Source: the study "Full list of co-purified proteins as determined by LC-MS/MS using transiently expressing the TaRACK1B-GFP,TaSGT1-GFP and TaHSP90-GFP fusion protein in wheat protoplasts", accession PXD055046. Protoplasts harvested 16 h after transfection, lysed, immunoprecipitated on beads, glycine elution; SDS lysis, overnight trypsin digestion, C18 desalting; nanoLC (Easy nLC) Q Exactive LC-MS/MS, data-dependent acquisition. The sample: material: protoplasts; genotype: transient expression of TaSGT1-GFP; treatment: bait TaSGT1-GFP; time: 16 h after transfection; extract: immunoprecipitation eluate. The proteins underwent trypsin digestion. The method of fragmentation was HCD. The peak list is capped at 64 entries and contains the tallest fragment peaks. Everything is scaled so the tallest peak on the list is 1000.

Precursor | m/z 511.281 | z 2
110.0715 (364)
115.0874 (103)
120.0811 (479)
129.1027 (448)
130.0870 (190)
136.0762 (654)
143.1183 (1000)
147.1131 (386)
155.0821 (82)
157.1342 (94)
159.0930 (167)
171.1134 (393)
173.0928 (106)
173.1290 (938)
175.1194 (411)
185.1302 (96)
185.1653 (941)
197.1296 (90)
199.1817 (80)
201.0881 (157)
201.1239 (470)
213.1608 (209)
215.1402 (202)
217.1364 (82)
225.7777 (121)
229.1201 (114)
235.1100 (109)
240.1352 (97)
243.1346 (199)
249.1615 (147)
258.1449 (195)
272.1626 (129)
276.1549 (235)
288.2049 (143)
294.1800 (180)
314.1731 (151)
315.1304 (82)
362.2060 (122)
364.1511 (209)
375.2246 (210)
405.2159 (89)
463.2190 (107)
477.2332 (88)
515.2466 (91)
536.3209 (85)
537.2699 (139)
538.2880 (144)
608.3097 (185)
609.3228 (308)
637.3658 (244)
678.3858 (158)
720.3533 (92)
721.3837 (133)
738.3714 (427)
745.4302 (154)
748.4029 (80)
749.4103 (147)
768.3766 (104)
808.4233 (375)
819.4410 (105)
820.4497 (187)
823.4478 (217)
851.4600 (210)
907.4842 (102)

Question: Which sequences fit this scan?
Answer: GLIEAYVEK, very strong

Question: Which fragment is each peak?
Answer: 143.1183 is a2+, 136.0762 is Y immonium, 129.1027 is y1-H2O+, 738.3714 is y6+, 171.1134 is b2+, 147.1131 is y1+, 609.3228 is y5+, 276.1549 is y2+, 851.4600 is y7+, 375.2246 is y3+, 364.1511 is int EAY, 258.1449 is y2-H2O+, 130.0870 is y1-NH3+, 314.1731 is int IEA, 538.2880 is y4+, 463.2190 is int EAYV, 720.3533 is y6-H2O+, 477.2332 is int IEAY

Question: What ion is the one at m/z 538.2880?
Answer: The peak at m/z 538.2880 is the ion y4+, which here means the last 4 residues (YVEK), charge 1+.

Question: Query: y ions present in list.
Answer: y1, y2, y3, y4, y5, y6 and y7.

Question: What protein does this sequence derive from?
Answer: glutamate synthase (ferredoxin) (FdGOGAT-B, A0A866W0J1), residues 1569 to 1577; number of other genes with the same peptide: 6.